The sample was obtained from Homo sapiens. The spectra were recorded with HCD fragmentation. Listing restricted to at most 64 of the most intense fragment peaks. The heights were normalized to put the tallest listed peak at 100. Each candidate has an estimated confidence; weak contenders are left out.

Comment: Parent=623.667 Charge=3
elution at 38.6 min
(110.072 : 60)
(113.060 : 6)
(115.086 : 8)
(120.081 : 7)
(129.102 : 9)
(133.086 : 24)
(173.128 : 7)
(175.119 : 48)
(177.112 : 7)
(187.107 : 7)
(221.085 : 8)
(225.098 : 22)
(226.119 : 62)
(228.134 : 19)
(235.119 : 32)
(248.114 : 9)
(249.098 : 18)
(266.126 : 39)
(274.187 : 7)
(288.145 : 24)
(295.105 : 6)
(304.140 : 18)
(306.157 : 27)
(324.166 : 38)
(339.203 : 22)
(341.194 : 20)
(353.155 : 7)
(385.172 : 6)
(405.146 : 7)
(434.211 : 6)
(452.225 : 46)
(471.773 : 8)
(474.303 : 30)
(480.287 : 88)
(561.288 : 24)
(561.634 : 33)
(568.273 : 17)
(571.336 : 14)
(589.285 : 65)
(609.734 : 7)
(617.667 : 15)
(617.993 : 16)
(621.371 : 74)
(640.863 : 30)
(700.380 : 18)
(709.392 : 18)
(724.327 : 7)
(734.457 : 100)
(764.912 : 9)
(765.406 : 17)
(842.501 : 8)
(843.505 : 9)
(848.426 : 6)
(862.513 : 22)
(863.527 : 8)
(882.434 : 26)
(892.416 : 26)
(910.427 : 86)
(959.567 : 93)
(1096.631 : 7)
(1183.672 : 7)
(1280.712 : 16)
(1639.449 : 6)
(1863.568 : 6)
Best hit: VSHQHPSHPQLFSIVR
Match probability: 0.99
Modifications: none; Chemical formula: C84H129N27O22; Calculated monoisotopic mass: 1867.9805 Da; Explained intensity: 81%; Backbone bonds with an ion: 12 of 15; Stretches of unproven order: V1-S2, P6-S7, S13-I14
Explained peaks:
(110.072 : 60) immonium H
(113.060 : 6) unknown
(115.086 : 8) unknown
(120.081 : 7) immonium F
(129.102 : 9) unknown
(133.086 : 24) unknown
(173.128 : 7) unknown
(175.119 : 48) y1
(177.112 : 7) unknown
(187.107 : 7) b2
(221.085 : 8) unknown
(225.098 : 22) internal SH
(226.119 : 62) internal PQ
(228.134 : 19) unknown
(235.119 : 32) internal HP
(248.114 : 9) unknown
(249.098 : 18) unknown
(266.126 : 39) internal HQ
(274.187 : 7) y2
(288.145 : 24) unknown
(295.105 : 6) unknown
(304.140 : 18) unknown
(306.157 : 27) b3-H2O
(324.166 : 38) b3
(339.203 : 22) internal PQL
(341.194 : 20) unknown
(353.155 : 7) internal SHQ
(385.172 : 6) unknown
(405.146 : 7) unknown
(434.211 : 6) b4-H2O
(452.225 : 46) b4
(471.773 : 8) y8-NH3++
(474.303 : 30) y4
(480.287 : 88) y8++
(561.288 : 24) a5
(561.634 : 33) y14+++
(568.273 : 17) b10++
(571.336 : 14) unknown
(589.285 : 65) b5
(609.734 : 7) unknown
(617.667 : 15) parent-H2O+++
(617.993 : 16) parent-NH3+++
(621.371 : 74) y5
(640.863 : 30) y11++
(700.380 : 18) y12-H2O++
(709.392 : 18) y12++
(724.327 : 7) unknown
(734.457 : 100) y6
(764.912 : 9) y13-NH3++
(765.406 : 17) unknown
(842.501 : 8) unknown
(843.505 : 9) unknown
(848.426 : 6) unknown
(862.513 : 22) y7
(863.527 : 8) unknown
(882.434 : 26) a8
(892.416 : 26) b8-H2O
(910.427 : 86) b8
(959.567 : 93) y8
(1096.631 : 7) y9
(1183.672 : 7) unknown
(1280.712 : 16) y11
(1639.449 : 6) unknown
(1863.568 : 6) unknown